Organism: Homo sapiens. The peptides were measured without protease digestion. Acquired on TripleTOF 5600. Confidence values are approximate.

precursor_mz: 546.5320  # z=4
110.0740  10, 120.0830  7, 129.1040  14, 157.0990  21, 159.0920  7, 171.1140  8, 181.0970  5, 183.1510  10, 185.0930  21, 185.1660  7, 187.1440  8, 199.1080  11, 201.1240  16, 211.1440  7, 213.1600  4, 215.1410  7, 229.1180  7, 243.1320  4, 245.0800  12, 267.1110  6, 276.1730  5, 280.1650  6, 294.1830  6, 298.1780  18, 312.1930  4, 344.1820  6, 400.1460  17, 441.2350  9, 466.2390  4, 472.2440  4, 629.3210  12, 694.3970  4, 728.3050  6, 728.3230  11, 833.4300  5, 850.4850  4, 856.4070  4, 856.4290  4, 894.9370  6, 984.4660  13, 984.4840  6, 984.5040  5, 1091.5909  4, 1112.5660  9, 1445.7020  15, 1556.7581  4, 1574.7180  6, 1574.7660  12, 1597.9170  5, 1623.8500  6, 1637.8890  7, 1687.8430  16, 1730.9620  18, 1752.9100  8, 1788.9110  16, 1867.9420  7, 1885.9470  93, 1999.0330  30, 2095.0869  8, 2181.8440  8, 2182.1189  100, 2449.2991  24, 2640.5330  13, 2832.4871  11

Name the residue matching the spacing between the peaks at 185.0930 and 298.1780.
The difference is 113.0850, which corresponds to leucine or isoleucine (L/I), residue mass 113.0841.

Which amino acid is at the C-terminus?
That is aspartate (D).

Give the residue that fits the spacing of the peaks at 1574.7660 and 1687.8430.
Here the gap is 113.0770, a match for leucine or isoleucine (L/I) with its residue mass of 113.0841.

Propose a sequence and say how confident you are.
SPLPTIEWFKGAKGSALHED
Conf.: 99%

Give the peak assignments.
400.1460 -> y3, 728.3230 -> y7, 856.4070 -> y8, 984.4660 -> y10, 1112.5660 -> y11, 1445.7020 -> y13, 1574.7660 -> y14, 1687.8430 -> y15, 1788.9110 -> y16, 894.9370 -> y16^2, 1885.9470 -> y17, 629.3210 -> y17^3, 472.2440 -> y17^4, 1999.0330 -> y18, 185.0930 -> b2, 298.1780 -> b3, 245.0800 -> y2-H2O, 1556.7581 -> y14-H2O, 1867.9420 -> y17-H2O, 280.1650 -> b3-H2O, 157.0990 -> a2, 171.1140 -> internal PT-CO, 181.0970 -> internal PT-H2O, 183.1510 -> internal PL-CO, 187.1440 -> internal TI-CO, 199.1080 -> internal PT, 211.1440 -> internal PL, 215.1410 -> internal TI, 243.1320 -> internal IE, 267.1110 -> internal HE, 276.1730 -> internal FK, 294.1830 -> internal LPT-H2O, 312.1930 -> internal LPT, 344.1820 -> internal TIE, 441.2350 -> internal PTIE, 110.0740 -> H immonium, 120.0830 -> F immonium, 159.0920 -> W immonium